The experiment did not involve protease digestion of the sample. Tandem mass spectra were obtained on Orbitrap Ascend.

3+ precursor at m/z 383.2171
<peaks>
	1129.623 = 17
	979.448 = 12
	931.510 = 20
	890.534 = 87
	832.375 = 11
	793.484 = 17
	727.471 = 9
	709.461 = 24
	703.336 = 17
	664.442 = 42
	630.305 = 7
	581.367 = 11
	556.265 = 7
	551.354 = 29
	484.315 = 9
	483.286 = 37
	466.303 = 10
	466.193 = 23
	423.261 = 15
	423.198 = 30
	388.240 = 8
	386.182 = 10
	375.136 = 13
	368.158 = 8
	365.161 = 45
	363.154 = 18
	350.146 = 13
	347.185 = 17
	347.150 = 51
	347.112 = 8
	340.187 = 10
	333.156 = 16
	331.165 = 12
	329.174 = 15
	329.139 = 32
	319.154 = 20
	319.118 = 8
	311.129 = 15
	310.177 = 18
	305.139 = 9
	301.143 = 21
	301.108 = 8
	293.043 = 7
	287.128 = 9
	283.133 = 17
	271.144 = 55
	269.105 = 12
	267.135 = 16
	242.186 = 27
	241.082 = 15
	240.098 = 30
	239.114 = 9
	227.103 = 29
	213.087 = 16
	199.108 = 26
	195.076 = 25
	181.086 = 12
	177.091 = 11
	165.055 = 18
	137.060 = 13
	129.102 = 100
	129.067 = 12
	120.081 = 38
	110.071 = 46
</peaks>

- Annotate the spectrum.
  y2: 310.177
y3: 423.261
y4: 551.354
y5: 664.442
y6: 793.484
y7: 890.534
y6-H2O++: 388.240
b2-H2O: 240.098
b2-NH3: 241.082
b4-H2O: 466.193
internal PEI: 340.187
internal EIKL: 484.315
internal PEIKL: 581.367
internal PEIKLK: 709.461

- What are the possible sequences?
  QEPEIKLKY, 99%